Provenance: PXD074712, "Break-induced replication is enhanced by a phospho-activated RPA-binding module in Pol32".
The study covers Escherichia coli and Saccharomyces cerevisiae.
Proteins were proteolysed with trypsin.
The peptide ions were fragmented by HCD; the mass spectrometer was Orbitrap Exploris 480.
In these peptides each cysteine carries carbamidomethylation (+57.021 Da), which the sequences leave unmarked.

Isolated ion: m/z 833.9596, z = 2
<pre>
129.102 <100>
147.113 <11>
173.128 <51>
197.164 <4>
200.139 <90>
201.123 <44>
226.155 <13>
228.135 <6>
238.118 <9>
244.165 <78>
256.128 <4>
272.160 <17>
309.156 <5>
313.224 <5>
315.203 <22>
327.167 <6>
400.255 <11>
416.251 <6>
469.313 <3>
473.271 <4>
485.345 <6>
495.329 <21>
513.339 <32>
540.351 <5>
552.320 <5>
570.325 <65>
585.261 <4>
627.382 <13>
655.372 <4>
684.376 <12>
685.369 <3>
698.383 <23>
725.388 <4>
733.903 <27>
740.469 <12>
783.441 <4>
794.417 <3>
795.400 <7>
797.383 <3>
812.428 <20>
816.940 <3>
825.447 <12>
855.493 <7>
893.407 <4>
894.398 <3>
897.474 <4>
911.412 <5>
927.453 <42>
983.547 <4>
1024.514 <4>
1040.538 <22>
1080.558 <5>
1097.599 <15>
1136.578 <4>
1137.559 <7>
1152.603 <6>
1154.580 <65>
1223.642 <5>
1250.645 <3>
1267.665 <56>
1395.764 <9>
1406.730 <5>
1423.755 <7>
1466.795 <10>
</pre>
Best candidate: TVAKLNIDQNPGTAPK
Chance of being right: 99%
Formula: C72H123N21O24 | Explained intensity: 93% | Backbone bonds with an ion: 15 of 15 | Species: Escherichia coli | Neutral mass: 1665.905 Da | Termini: one end was not made by the enzyme
Marked peaks: {"y1-H2O": 129.102, "y1": 147.113, "a2": 173.128, "internal AK": 200.139, "b2": 201.123, "y2-H2O": 226.155, "internal LN": 228.135, "internal PGT-H2O": 238.118, "y2": 244.165, "internal PGT": 256.128, "b3": 272.160, "internal AKL": 313.224, "y3": 315.203, "internal PGTA": 327.167, "b4": 400.255, "y4": 416.251, "internal KLNI": 469.313, "y5": 473.271, "a5": 485.345, "b5-H2O": 495.329, "b5": 513.339, "y6": 570.325, "b6": 627.382, "y13²⁺": 698.383, "y14-NH3²⁺": 725.388, "y14²⁺": 733.903, "b7": 740.469, "y15²⁺": 783.441, "y8-H2O": 794.417, "y8-NH3": 795.400, "y8": 812.428, "precursor-NH3²⁺": 825.447, "b8": 855.493, "y9": 927.453, "b9": 983.547, "y10": 1040.538, "b10-NH3": 1080.558, "b10": 1097.599, "y11-H2O": 1136.578, "y11-NH3": 1137.559, "y11": 1154.580, "y12-NH3": 1250.645, "y12": 1267.665, "y13": 1395.764, "b14-NH3": 1406.730, "b14": 1423.755, "y14": 1466.795}